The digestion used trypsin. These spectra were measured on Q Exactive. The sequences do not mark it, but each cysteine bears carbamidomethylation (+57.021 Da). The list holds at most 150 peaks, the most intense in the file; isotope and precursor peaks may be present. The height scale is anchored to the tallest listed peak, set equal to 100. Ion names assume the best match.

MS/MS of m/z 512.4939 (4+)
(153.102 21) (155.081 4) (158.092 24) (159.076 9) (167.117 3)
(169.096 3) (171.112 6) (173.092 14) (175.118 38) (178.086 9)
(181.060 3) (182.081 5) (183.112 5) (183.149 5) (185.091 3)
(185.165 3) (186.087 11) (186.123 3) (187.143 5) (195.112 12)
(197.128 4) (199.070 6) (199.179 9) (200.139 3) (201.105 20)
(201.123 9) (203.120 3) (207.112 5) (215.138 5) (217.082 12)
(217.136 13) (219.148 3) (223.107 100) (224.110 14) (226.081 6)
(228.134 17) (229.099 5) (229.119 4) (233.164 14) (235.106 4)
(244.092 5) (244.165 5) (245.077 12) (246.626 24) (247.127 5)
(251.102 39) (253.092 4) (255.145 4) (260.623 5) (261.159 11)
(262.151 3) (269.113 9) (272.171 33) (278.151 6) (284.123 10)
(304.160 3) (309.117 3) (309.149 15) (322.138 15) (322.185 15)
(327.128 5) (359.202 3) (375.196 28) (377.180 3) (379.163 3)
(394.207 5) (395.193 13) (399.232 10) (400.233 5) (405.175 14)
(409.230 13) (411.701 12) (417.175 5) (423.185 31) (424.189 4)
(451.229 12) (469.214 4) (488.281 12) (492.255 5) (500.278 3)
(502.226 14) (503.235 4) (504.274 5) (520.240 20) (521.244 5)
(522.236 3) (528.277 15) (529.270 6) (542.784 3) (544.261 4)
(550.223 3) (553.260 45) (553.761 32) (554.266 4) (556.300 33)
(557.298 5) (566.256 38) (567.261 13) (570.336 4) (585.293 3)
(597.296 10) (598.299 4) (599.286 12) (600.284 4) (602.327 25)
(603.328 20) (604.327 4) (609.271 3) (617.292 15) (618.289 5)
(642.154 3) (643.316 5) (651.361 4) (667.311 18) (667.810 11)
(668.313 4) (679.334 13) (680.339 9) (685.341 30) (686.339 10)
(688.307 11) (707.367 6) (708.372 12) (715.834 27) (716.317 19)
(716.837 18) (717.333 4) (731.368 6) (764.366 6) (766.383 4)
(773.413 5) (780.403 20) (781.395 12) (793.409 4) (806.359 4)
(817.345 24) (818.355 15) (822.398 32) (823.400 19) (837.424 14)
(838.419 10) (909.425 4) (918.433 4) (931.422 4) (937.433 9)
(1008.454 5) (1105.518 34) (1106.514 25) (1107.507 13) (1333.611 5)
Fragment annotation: 175.118 (y1); 272.171 (y2); 409.230 (y3); 556.300 (y4); 685.341 (y5); 229.119 (y5 3+); 822.398 (y6); 411.701 (y6 2+); 937.433 (y7); 469.214 (y7 2+); 1008.454 (y8); 1105.518 (y9); 553.260 (y9 2+); 1333.611 (y11); 667.311 (y11 2+); 715.834 (y12 2+); 764.366 (y13 2+); 251.102 (b2); 322.138 (b3); 423.185 (b4); 520.240 (b5); 617.292 (b6); 158.092 (y1-NH3); 255.145 (y2-NH3); 544.261 (y9-H2O 2+); 405.175 (b4-H2O); 502.226 (b5-H2O); 599.286 (b6-H2O); 223.107 (a2); 395.193 (a4); 155.081 (AT-H2O internal); 167.117 (PP-CO internal); 169.096 (PA internal); 173.092 (AT internal); 195.112 (PP internal); 201.105 (PM-CO internal); 207.112 (YA-CO internal); 229.099 (PM internal); 235.106 (YA internal); 253.092 (DH internal); 284.123 (PAD internal); 550.223 (PADHE internal); 609.271 (PPMPAD internal); 224.110 (a2 isotope); 424.189 (b4 isotope); 521.244 (b5 isotope); 553.761 (y9 2+ isotope); 554.266 (y9 2+ 2nd isotope); 557.298 (y4 isotope); 600.284 (b6-H2O isotope); 618.289 (b6 isotope); 667.810 (y11 2+ isotope); 668.313 (y11 2+ 2nd isotope); 686.339 (y5 isotope); 823.400 (y6 isotope); 1106.514 (y9 isotope); 1107.507 (y9 2nd isotope)
Call: SYATPPPPMPADHEFHPR
Conf.: 99%
Modifications: none | Calculated mass: 2045.9418 Da | Precursor error: +2.3 ppm | Backbone bonds with an ion: 15 of 17 | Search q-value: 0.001 | Neutral mass: 2045.946 Da